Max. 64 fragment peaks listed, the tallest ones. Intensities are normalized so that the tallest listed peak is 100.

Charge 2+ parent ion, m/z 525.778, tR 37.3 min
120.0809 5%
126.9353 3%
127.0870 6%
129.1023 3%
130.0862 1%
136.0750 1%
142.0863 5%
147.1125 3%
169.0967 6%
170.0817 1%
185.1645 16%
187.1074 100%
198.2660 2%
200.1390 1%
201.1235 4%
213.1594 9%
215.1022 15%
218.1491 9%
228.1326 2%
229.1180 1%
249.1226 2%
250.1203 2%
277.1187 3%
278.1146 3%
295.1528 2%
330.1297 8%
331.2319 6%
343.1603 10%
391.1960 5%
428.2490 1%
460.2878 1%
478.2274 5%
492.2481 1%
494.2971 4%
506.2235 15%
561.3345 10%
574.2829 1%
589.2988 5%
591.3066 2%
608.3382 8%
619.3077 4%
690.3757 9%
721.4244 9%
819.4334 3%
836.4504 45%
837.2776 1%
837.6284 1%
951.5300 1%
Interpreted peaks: y1 +K (147.1125) | y2 +A (218.1491) | y3 +I (331.2319) | y4 +Y (494.2971) | y5 +N (608.3382) | y6 +L (721.4244) | y7 +D (836.4504) | b2 +DV (215.1022) | b3 +D (330.1297) | y1-H2O (129.1023) | y1-NH3 (130.0862) | y2-H2O (200.1390) | y2-NH3 (201.1235) | y5-NH3 (591.3066) | a2 (187.1074) | int LN (228.1326) | int DL (229.1180) | int NY-CO (250.1203) | int NY (278.1146) | int DLN (343.1603) | int LNY (391.1960) | int DLNY (506.2235) | imm. Y (136.0750)
Candidates:
1. DVDLNYIAK [high]
Modified residues: none; Formula: C47H75N11O16; Share of listed intensity explained: 71%; Bonds covered: 7 of 8; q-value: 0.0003; Measured neutral mass: 1049.541 Da; Stretches of unproven order: D1-V2

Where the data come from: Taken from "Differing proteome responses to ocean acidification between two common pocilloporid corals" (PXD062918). The sample derives from Stylophora pistillata. Sample details: material: whole body tissue; treatment: seawater pCO2 ~940 ppm; time: 62 days; medium: seawater at 28 C; method: Q Exactive HF, label-free. The enzyme used for digestion was trypsin. Fragment ions were generated by HCD.